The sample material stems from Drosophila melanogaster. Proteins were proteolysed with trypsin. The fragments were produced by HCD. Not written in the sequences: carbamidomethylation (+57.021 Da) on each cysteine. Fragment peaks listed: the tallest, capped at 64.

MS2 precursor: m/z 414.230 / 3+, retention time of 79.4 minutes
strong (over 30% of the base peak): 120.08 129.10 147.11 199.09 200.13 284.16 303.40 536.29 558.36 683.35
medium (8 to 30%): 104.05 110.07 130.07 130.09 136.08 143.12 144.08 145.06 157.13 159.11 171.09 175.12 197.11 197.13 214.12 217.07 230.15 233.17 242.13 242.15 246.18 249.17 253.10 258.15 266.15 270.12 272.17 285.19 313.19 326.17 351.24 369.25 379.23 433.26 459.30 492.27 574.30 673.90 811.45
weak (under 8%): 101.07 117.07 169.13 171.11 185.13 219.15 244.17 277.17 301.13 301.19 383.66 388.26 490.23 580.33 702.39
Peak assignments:
175.12: y1 +R
536.29: y4 +PTY
683.35: y5 +F
811.45: y6 +K
492.27: y8++ +AT
145.06: b2 +SG
258.15: b3 +I
117.07: a2
230.15: a3
242.15: internal GIA
301.19: internal ATK
120.08: imm F
136.08: imm Y
Leading candidate: SGIATKFPTYR
Probability correct: 99%
PTMs: none
Monoisotopic mass: 1239.6612 Da
Bonds covered: 6 of 10
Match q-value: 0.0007
Species: Drosophila melanogaster